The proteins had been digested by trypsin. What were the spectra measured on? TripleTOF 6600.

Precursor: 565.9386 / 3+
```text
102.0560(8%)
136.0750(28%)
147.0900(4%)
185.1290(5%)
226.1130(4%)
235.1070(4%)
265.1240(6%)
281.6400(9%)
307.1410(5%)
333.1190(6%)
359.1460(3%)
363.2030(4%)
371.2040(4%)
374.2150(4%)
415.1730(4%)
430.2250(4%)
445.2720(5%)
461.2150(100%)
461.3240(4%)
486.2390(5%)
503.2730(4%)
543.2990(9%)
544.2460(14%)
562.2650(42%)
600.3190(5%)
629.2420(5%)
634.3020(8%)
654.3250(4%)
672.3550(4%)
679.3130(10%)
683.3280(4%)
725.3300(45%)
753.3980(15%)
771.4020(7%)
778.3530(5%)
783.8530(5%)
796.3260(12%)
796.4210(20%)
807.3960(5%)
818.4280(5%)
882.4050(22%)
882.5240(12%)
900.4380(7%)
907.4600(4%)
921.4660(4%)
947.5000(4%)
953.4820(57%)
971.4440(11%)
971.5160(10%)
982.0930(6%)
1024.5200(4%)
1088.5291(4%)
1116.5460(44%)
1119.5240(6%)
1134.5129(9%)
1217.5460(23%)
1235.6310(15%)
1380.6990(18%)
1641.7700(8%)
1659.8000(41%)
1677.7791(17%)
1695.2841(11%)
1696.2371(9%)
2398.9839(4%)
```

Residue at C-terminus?
Lysine (K).

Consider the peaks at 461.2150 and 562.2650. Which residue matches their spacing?
The gap is 101.0500, which matches threonine (T), residue mass 101.0477.

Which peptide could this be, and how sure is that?
EWIKDVEAYTPGC(cam)K
Estimated confidence: 99%
Also possible: none in contention

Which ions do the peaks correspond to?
[(102.0560, "a1"), (136.0750, "imm. Y"), (235.1070, "int AY"), (281.6400, "y5 2+"), (307.1410, "y2"), (461.2150, "y4"), (486.2390, "b8 2+"), (544.2460, "y5-H2O"), (562.2650, "y5"), (634.3020, "y11 2+"), (654.3250, "b5-H2O"), (725.3300, "y6"), (753.3980, "b6-H2O"), (771.4020, "b6"), (778.3530, "y7-H2O"), (900.4380, "b7"), (953.4820, "b8-H2O"), (1116.5460, "b9-H2O"), (1380.6990, "y12")]

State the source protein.
Peroxiredoxin (LOC107896588, A0A1U8ILL6), residues 80 to 93; number of other genes with the same peptide: 1.